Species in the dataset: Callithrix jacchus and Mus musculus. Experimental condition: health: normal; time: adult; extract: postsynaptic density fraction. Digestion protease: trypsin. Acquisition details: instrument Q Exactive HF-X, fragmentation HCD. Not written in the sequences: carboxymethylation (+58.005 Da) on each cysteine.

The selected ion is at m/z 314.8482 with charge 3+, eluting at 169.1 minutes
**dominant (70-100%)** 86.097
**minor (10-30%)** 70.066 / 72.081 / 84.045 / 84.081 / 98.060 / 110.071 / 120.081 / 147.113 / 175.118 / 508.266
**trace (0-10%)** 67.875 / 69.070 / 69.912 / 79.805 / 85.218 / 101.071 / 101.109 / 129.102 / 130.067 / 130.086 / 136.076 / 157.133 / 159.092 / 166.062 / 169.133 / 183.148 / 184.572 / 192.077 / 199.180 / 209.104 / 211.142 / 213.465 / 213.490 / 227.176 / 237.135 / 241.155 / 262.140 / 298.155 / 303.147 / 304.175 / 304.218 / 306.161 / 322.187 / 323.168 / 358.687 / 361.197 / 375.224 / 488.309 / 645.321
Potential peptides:
1. LIAHWFR	0.99
Modifications: none
Formula: C47H67N13O8
Monoisotopic mass: 941.5236 Da
Error: -0.8 ppm
Protein: Vacuolar protein sorting-associated protein 11 homolog (VPS11, F6YXQ9)
Location: 277-283
Species: Callithrix jacchus
Assignments:
imm L/I: 86.097
imm H: 110.071
imm F: 120.081
imm W: 159.092
y1+: 175.118
a2+: 199.180
internal AH: 209.104
b2+: 227.176
y2-H2O+: 304.175
y2+: 322.187
y4++: 323.168
y5++: 358.687
y3+: 508.266
y4+: 645.321